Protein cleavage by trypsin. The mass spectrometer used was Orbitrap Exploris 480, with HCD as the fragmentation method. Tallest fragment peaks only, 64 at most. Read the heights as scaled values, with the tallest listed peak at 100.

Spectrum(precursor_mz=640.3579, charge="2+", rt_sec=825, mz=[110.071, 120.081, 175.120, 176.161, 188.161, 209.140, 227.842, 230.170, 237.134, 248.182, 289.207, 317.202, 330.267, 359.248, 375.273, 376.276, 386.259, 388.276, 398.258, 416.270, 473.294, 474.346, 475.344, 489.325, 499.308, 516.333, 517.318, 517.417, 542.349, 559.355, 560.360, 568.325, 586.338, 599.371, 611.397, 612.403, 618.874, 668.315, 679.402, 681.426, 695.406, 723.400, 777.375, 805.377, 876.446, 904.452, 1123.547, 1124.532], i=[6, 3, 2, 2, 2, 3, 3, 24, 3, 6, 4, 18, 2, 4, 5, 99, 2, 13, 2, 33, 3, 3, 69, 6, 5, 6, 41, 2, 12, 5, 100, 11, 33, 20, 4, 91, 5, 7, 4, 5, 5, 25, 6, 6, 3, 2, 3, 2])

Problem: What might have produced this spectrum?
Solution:
* [TMT6plex]-SVTC[Trioxidation]HVK[TMT6plex] [0.90]

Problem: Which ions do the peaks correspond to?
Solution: 376.276 y1; 475.344 y2; 612.403 y3; 317.202 b1; 416.270 b2; 517.318 b3; 668.315 b4; 805.377 b5; 359.248 y1-17; 398.258 b2-18; 499.308 b3-18; 289.207 a1; 388.276 a2; 489.325 a3; 777.375 a5; 209.140 internal-HV-28; 237.134 internal-HV; 110.071 imm(H); 230.170 cleaved tag

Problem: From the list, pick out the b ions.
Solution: b1, b2, b3, b4 and b5.

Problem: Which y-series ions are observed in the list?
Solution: y1, y2 and y3.